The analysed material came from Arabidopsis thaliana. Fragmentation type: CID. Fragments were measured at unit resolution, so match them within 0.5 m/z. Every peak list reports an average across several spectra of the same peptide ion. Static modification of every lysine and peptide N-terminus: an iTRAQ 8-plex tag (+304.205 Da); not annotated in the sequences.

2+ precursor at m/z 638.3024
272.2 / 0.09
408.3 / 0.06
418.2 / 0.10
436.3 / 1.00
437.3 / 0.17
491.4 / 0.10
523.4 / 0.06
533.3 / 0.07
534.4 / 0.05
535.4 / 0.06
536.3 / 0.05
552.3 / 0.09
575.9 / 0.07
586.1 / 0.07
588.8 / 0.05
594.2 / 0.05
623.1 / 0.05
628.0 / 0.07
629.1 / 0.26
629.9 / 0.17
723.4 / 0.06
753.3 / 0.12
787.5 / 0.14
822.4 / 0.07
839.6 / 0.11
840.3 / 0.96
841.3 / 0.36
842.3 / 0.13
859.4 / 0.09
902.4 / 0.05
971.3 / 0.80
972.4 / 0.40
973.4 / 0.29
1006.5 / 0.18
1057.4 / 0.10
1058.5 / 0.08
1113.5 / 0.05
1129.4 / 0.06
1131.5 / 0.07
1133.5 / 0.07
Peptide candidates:
1. MSAMDSSSR, probability 0.95
Modified residues: only the fixed ones | Monoisotopic mass: 1274.5902 Da | Matched intensity: 44% | Cleavages seen: 3 of 8 | Protein's organism: Arabidopsis thaliana | Order taken from the database: M4-R9
Peak labels:
408.3 → a1
418.2 → y4-H2O
436.3 → y4 or b1
523.4 → b2
533.3 → y5-H2O
594.2 → b3
629.1 → precursor-H2O++
753.3 → y7
840.3 → y8
841.3 → y8 M+1